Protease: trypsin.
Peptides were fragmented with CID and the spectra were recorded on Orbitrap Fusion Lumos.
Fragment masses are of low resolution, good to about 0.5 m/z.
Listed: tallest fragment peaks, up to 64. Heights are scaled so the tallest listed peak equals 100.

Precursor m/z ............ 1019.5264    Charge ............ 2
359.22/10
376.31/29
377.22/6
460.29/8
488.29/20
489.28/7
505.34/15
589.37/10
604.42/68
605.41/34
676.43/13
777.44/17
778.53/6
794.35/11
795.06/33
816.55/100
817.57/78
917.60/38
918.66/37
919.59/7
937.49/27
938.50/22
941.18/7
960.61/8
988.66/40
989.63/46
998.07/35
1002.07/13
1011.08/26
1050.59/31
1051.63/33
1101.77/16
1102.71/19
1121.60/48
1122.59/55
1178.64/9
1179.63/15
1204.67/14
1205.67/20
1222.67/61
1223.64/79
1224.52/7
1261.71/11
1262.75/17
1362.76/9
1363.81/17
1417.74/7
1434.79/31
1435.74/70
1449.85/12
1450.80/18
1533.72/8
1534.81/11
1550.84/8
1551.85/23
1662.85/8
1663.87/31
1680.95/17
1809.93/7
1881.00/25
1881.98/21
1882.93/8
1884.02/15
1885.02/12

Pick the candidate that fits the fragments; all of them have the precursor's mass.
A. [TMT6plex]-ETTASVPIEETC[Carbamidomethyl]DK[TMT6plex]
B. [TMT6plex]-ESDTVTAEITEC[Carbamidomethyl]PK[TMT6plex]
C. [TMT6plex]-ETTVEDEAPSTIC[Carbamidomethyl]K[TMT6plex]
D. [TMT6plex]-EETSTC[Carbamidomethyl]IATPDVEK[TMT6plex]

Candidate D, [TMT6plex]-EETSTC[Carbamidomethyl]IATPDVEK[TMT6plex]. Tally of matched b and y ions: 4 for A, 3 for B, 4 for C and 23 for D.

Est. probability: 99%
Matched peaks:
| m/z | ion |
|---|---|
| 359.22 | b1 |
| 376.31 | y1 |
| 377.22 | y1 M+1 |
| 460.29 | a2 |
| 488.29 | b2 |
| 489.28 | b2 M+1 |
| 505.34 | y2 |
| 589.37 | b3 |
| 604.42 | y3 |
| 605.41 | y3 M+1 |
| 676.43 | b4 |
| 777.44 | b5 |
| 778.53 | b5 M+1 |
| 816.55 | y5 |
| 917.60 | y6 |
| 937.49 | b6 |
| 988.66 | y7 |
| 1050.59 | b7 |
| 1101.77 | y8 |
| 1121.60 | b8 |
| 1204.67 | b9-H2O |
| 1222.67 | b9 |
| 1261.71 | y9 |
| 1362.76 | y10 |
| 1417.74 | b11-NH3 |
| 1434.79 | b11 |
| 1449.85 | y11 |
| 1533.72 | b12 |
| 1550.84 | y12 |